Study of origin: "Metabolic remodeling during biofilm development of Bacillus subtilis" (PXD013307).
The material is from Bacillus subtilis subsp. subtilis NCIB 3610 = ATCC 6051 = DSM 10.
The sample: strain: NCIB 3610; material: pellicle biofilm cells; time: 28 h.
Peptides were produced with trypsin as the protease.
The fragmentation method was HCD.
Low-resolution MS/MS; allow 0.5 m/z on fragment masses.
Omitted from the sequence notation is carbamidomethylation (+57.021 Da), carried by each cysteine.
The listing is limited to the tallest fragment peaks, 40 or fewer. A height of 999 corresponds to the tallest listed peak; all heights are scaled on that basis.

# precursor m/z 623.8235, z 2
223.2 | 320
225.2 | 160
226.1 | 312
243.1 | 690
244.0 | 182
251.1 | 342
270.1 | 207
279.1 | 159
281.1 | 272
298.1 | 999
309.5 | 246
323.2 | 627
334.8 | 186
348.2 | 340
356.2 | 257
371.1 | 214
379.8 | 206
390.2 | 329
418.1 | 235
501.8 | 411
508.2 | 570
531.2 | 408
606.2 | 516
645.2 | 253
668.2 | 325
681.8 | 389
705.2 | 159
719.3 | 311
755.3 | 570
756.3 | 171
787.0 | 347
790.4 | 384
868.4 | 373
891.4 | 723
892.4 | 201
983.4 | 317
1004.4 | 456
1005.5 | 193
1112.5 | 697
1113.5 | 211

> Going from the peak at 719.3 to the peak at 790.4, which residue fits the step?
Gap of 71.1 observed, consistent with residue mass 71.0 for alanine (A).

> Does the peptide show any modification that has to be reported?
None.

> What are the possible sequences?
NQLTAITDASGR
Conf.: confident

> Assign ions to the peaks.
225.2 (b2-H2O) | 226.1 (b2-NH3) | 243.1 (b2) | 356.2 (b3) | 390.2 (y4) | 606.2 (y6) | 719.3 (y7) | 790.4 (y8) | 891.4 (y9) | 892.4 (y9 iso1) | 1004.4 (y10) | 1005.5 (y10 iso1)

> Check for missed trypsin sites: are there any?
Zero.

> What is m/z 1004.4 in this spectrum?
That peak, m/z 1004.4, is y10: the last 10 residues (LTAITDASGR), charge 1+.